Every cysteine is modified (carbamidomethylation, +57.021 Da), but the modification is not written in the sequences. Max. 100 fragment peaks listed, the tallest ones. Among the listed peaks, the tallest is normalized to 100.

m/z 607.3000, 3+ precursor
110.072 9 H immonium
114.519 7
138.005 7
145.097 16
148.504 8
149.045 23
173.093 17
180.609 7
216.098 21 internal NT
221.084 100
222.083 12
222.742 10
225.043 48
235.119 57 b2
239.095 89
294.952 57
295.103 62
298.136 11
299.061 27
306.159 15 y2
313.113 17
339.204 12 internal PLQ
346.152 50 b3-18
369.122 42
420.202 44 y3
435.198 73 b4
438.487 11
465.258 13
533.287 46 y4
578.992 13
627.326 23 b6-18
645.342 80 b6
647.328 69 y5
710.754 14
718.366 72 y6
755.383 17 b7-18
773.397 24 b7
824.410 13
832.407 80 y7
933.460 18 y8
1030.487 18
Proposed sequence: HPEAPLQNTNANLNMR
Conf.: 0.99
PTMs: none; Bonds covered: 11 of 15; Protein match: Gamma-aminobutyric acid receptor subunit alpha-4 (GABRA4, P48169); Organism: Homo sapiens; Neutral mass: 1818.878 Da; Residues the ladder does not order: H1-P2, E3-A4, P5-L6, M15-R16

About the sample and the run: The sample was obtained from Homo sapiens. Proteolytic enzyme: trypsin. MS2 fragmentation method: HCD.